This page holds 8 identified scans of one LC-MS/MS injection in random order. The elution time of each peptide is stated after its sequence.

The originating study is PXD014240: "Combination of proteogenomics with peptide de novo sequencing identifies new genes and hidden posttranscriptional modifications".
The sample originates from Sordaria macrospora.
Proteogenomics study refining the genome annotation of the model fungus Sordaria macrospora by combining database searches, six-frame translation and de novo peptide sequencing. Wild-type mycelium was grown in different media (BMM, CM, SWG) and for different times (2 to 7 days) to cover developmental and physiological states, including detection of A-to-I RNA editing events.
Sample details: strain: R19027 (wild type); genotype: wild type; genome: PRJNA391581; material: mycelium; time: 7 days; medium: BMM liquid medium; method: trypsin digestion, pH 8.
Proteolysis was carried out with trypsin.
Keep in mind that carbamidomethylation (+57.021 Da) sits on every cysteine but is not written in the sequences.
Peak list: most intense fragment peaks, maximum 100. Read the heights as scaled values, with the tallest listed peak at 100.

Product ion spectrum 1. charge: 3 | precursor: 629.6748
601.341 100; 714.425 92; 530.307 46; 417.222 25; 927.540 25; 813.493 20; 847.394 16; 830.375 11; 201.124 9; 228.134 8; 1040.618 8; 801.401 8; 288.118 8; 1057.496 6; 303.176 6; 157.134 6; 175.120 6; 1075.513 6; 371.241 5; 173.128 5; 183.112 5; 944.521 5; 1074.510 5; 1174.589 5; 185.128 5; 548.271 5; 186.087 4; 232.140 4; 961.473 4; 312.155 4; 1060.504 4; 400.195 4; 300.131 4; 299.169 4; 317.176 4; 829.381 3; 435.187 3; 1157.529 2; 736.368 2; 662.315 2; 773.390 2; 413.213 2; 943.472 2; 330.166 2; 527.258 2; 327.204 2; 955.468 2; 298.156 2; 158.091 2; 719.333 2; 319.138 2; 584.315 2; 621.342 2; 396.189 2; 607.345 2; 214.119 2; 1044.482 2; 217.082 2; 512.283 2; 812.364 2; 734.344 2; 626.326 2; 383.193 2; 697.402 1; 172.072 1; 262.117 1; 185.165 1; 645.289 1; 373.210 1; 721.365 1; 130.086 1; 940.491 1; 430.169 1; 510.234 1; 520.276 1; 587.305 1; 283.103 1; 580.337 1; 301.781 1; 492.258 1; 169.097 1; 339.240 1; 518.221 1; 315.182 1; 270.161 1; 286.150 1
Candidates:
1) ISEAFNGQLNVLALNAGR 99%
Matched peaks:
int LA-CO	157.134
y1-NH3	158.091
int NG	172.072
a2	173.128
y1	175.120
b2-H2O	183.112
int LA	185.128
int GQ	186.087
b2	201.124
int NV	214.119
int SE	217.082
int LN	228.134
y2	232.140
int FN	262.117
y3-NH3	286.150
int SEA	288.118
int GQL	299.169
int NGQ	300.131
y3	303.176
b3-H2O	312.155
int FNG	319.138
int LNV	327.204
b3	330.166
b4-H2O	383.193
y4-NH3	400.195
int NGQL	413.213
y4	417.222
int SEAF	435.187
a5	520.276
y5	530.307
b5	548.271
y6-NH3	584.315
y6	601.341
b6-NH3	645.289
b6	662.315
y7-NH3	697.402
y7	714.425
b7	719.333
y8	813.493
b8-H2O	829.381
b8-NH3	830.375
b8	847.394
y9	927.540
y10	1040.618
b10-NH3	1057.496
b10	1074.510
b10 isotope	1075.513
tR = 72.8 min

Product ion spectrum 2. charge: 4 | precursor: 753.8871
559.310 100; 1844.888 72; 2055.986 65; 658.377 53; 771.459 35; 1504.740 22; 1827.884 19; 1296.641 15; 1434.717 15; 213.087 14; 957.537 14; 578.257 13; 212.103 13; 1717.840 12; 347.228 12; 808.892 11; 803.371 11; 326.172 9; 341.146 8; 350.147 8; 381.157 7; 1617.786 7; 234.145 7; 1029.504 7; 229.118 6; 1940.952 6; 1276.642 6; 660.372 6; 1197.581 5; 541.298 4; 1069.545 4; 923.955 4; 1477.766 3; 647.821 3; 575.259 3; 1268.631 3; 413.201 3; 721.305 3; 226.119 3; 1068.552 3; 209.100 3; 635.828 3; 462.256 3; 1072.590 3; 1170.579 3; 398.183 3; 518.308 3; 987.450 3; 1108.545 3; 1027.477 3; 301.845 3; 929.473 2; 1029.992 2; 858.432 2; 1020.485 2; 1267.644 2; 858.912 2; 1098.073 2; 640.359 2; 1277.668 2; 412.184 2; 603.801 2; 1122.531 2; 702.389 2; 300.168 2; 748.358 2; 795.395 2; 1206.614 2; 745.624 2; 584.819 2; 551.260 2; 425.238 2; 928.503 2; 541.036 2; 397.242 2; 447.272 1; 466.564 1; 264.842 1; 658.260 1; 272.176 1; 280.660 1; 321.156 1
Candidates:
1) DLPDHPQPSPLVHAPDQPNWLVPDLSK 99%
Matched peaks:
int PN	212.103
int PD	213.087
int PQ	226.119
b2	229.118
y2	234.145
int WL-CO	272.176
int WL	300.168
b3	326.172
int PDQ	341.146
y3	347.228
int PDH	350.147
int SPLV	397.242
int PNW	398.183
int APDQ	412.184
int PDLS	413.201
int LVPD	425.238
int PLVH	447.272
y4	462.256
int PLVHA	518.308
y5-H2O	541.298
y5	559.310
int PDHPQ	575.259
b5	578.257
y10++	584.819
y6-H2O	640.359
y6	658.377
y7	771.459
b7	803.371
b16++	858.912
y8	957.537
b9	987.450
b11	1197.581
y23-H2O++	1277.668
b12	1296.641
b14	1504.740
b17-NH3	1827.884
b17	1844.888
b19	2055.986
tR = 73.7 min

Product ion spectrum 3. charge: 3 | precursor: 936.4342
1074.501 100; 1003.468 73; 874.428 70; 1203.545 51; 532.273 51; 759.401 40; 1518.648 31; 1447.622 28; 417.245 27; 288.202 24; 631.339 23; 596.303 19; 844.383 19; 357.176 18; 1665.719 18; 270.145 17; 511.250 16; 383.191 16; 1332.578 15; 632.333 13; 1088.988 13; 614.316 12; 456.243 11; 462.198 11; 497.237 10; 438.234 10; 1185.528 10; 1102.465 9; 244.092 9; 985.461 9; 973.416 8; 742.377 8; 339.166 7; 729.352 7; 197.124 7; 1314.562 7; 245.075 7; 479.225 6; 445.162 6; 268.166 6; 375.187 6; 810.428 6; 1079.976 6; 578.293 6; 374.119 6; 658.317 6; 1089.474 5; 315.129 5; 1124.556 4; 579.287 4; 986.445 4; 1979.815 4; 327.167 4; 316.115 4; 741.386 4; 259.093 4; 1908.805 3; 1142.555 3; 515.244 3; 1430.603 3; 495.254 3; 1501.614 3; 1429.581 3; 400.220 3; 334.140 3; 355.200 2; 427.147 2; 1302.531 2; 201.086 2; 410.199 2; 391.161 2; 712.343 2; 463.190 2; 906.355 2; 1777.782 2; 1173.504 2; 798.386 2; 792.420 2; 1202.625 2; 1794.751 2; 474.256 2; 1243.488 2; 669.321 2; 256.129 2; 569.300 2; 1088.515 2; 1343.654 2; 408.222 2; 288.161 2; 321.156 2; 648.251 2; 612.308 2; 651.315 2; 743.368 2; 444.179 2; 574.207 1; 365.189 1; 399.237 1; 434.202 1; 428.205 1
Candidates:
1) TSVSVGTPVADQFADEEAEDQVDELR 99%
Matched peaks:
int EA	201.086
int DQ	244.092
int DE	245.075
int GTP	256.129
int EE	259.093
int PVA	268.166
b3-H2O	270.145
b3	288.161
y2	288.202
int ADQ	315.129
int ADE	316.115
int FAD	334.140
int VGTP	355.200
b4-H2O	357.176
int DEE	374.119
b4	375.187
int PVAD	383.191
int DQF	391.161
y3-H2O	399.237
y3-NH3	400.220
y3	417.245
b5-H2O	456.243
int ADQF	462.198
b5	474.256
int PVADQ	511.250
y4-NH3	515.244
y4	532.273
b7-H2O	614.316
y5	631.339
b7	632.333
int PVADQF	658.317
y6-H2O	741.386
y6-NH3	742.377
y6	759.401
b9-H2O	810.428
y7	874.428
y8-H2O	985.461
y8-NH3	986.445
y8	1003.468
y9	1074.501
y19-NH3++	1079.976
b12-H2O	1124.556
b12	1142.555
y10-H2O	1185.528
y10	1203.545
y11-H2O	1314.562
y11	1332.578
b14-NH3	1343.654
y12-H2O	1429.581
y12-NH3	1430.603
y12	1447.622
y13-NH3	1501.614
y13	1518.648
y14	1665.719
y16	1908.805
y17	1979.815
tR = 68.5 min

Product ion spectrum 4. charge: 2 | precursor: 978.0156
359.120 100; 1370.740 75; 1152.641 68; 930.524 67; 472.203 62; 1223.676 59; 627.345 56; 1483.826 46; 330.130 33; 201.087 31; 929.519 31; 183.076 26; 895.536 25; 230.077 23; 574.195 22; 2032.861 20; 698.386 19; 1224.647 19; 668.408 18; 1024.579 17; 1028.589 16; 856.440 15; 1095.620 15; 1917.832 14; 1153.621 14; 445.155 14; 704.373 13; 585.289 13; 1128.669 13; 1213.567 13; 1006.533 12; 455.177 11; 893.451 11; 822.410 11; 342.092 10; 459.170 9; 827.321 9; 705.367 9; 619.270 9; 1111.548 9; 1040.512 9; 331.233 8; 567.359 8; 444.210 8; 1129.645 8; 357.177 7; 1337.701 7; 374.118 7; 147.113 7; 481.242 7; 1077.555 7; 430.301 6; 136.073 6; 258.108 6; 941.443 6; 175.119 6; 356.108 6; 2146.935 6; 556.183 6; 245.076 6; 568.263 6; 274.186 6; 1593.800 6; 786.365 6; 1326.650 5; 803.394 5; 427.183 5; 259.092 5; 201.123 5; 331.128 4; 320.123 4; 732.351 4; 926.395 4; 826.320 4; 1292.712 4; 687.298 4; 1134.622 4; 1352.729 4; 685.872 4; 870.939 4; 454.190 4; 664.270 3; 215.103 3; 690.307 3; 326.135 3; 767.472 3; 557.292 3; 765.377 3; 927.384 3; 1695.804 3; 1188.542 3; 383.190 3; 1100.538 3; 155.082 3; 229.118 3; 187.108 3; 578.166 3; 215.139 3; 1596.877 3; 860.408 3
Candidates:
1) DNEIIFAGAEGAVTHVAIK 99%
Matched peaks:
y1	147.113
int AE-H2O	183.076
int AE	201.087
int VT	201.123
b2	230.077
int GAE	258.108
a3	331.128
y3	331.233
b3-NH3	342.092
int NEI	357.177
b3	359.120
y4	430.301
a4	444.210
b4-H2O	454.190
b4-NH3	455.177
b4	472.203
a5	557.292
y5	567.359
b5-NH3	568.263
b5	585.289
y6	668.408
y14++	685.872
b6	732.351
y7	767.472
b7-NH3	786.365
b7	803.394
b8	860.408
y9	895.536
y10	1024.579
y11	1095.620
y12-H2O	1134.622
y12	1152.641
b12	1188.542
y13	1223.676
y14-H2O	1352.729
y14	1370.740
y15	1483.826
tR = 67.2 min

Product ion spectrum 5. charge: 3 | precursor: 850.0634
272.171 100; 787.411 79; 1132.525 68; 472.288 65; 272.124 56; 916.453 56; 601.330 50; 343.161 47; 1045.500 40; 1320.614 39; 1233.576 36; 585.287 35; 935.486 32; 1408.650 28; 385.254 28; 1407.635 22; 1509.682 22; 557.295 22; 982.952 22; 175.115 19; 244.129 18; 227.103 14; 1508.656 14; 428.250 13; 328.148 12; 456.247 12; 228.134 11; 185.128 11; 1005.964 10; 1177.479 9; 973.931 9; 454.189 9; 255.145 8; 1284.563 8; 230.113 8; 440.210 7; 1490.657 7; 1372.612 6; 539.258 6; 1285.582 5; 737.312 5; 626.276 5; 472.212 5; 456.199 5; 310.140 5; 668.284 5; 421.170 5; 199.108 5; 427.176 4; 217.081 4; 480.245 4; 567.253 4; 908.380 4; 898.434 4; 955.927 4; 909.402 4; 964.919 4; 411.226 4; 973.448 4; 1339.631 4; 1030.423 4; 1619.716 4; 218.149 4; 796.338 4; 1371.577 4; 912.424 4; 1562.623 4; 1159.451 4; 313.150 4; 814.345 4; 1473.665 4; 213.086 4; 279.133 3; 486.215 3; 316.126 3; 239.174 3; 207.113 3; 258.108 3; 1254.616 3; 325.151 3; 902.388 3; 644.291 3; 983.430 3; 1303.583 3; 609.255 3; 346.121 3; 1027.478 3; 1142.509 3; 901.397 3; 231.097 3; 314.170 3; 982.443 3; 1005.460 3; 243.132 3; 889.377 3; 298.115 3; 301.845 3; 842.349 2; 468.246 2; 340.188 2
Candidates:
1) DGVALEPETQTSSTSEEWESLPR 99%
Matched peaks:
int AL	185.128
int EP-CO	199.108
int ET-H2O	213.086
int SE	217.081
int EP	227.103
y4-NH3++	228.134
int TQ	230.113
int ET	231.097
int LE	243.132
a3	244.129
y2-NH3	255.145
b3	272.124
y2	272.171
int PET-H2O	310.140
int ALE	314.170
b4-H2O	325.151
int PET	328.148
int LEP	340.188
b4	343.161
int SEE	346.121
y3	385.254
int ALEP	411.226
a5	428.250
b5	456.247
y4	472.288
a6	557.295
b6	585.287
y5	601.330
int PETQTS	644.291
y6	787.411
y7-H2O	898.434
b9	912.424
y7	916.453
y17-H2O++	973.448
y17-NH3++	973.931
y17++	982.443
y8-H2O	1027.478
y8	1045.500
y9	1132.525
y10	1233.576
y11-NH3	1303.583
y11	1320.614
y12	1407.635
y12 isotope	1408.650
y13-H2O	1490.657
y14-NH3	1619.716
tR = 67.6 min

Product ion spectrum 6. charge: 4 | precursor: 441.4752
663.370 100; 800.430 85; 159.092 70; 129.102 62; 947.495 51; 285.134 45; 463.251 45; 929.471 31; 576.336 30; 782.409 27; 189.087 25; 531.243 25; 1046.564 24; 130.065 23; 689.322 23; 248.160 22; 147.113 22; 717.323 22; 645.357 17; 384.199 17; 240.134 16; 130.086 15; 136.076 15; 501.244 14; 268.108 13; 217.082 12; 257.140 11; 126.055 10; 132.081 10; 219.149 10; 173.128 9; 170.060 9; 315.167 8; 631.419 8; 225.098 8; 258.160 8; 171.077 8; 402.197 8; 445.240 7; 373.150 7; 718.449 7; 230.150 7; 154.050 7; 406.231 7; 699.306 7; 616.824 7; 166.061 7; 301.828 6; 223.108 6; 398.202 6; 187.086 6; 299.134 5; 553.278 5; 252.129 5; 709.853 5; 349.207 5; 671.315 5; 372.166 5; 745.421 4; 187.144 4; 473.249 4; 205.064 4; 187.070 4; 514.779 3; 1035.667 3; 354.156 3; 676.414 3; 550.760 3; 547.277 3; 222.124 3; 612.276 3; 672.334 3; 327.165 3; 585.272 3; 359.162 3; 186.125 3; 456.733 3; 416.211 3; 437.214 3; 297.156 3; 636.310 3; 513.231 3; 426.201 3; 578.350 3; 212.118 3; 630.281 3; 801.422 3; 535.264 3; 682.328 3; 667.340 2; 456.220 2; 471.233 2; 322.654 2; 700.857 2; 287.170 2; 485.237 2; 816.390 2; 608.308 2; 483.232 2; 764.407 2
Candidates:
1) SEKGEWVFHSIGGTTK 99%
Matched peaks:
y1-H2O	129.102
y1-NH3	130.086
y1	147.113
Imm-W	159.092
int KG	186.125
int GE	187.070
a2	189.087
b2	217.082
int HS	225.098
y2-H2O	230.150
y2	248.160
int FH-CO	257.140
int FH	285.134
int EKG-H2O	297.156
int EKG	315.167
b3-H2O	327.165
y3	349.207
int FHS-H2O	354.156
b6++	359.162
int FHS	372.166
int GEW	373.150
b4	402.197
y4	406.231
prec-NH3++++	437.214
y5-H2O	445.240
y5	463.251
int VFHS	471.233
int KGEW	501.244
b5-H2O	513.231
y10-H2O++	514.779
b5	531.243
b9++	550.760
y6	576.336
b10-H2O++	585.272
y11-NH3++	608.308
y11++	616.824
y7-H2O	645.357
y7	663.370
y12-H2O++	672.334
a6	689.322
b6-H2O	699.306
y13-H2O++	700.857
y13++	709.853
b6	717.323
y8-H2O	782.409
y8	800.430
b7	816.390
y9-H2O	929.471
y9	947.495
y10	1046.564
tR = 31.3 min

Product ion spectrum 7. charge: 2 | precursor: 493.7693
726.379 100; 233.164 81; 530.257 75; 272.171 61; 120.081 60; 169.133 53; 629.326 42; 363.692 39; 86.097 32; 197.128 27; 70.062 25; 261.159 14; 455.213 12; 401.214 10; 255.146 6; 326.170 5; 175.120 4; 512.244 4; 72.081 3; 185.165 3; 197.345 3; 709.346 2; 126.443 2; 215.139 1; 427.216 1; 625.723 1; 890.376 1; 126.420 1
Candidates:
1) FLPVEEPR 99%
Matched peaks:
Imm-V	72.081
Imm-L/I	86.097
Imm-F	120.081
int PV-CO	169.133
y1	175.120
int PV	197.128
a2	233.164
y2-NH3	255.146
b2	261.159
y2	272.171
int PVE	326.170
y6++	363.692
y3	401.214
int PVEE	455.213
y4-H2O	512.244
y4	530.257
y5	629.326
y6-NH3	709.346
y6	726.379
tR = 37.0 min

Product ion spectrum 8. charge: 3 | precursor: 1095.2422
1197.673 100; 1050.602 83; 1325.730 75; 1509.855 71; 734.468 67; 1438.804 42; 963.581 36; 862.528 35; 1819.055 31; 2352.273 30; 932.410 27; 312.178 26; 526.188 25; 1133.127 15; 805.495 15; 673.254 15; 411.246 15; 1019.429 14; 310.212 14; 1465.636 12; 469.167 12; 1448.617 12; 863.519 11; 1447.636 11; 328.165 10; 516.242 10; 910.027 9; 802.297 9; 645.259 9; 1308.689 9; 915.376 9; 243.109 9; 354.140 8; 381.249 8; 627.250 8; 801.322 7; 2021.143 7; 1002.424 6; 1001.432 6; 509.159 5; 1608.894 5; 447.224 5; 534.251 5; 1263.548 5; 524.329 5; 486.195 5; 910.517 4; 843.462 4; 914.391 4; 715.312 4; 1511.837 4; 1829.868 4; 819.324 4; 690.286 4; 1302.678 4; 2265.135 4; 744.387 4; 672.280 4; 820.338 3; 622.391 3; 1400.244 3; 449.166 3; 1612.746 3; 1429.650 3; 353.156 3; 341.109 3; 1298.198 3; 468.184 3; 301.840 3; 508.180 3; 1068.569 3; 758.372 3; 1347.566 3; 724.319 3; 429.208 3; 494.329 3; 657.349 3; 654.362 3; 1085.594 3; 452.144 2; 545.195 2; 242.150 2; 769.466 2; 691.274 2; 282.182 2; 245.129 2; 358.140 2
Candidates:
1) QGGQDGFEISPFTTPLVALQFSTGAPLLVHR 99%
Matched peaks:
int LQ	242.150
b3	243.109
int PF	245.129
int APL	282.182
int PLV	310.212
y2	312.178
b4-H2O	353.156
b4-NH3	354.140
int PLVA	381.249
y3	411.246
int GFEI	447.224
int DGFE	449.166
b5-H2O	468.184
b5-NH3	469.167
b5	486.195
int PLVAL	494.329
y4	524.329
b6-NH3	526.188
int PLVALQ	622.391
y12-H2O++	654.362
b7-H2O	672.280
b7-NH3	673.254
b7	690.286
y6	734.468
b8-H2O	801.322
b8-NH3	802.297
y7	805.495
b8	819.324
y8	862.528
y17++	910.027
b9-H2O	914.391
b9-NH3	915.376
b9	932.410
y9	963.581
b10-H2O	1001.432
b10-NH3	1002.424
b10	1019.429
y10	1050.602
y21++	1133.127
y11	1197.673
b12	1263.548
y12-NH3	1308.689
y12	1325.730
b13-NH3	1347.566
y13	1438.804
b14-H2O	1447.636
b14-NH3	1448.617
b14	1465.636
y14	1509.855
y15	1608.894
y17	1819.055
y19	2021.143
y22	2352.273
tR = 111.8 min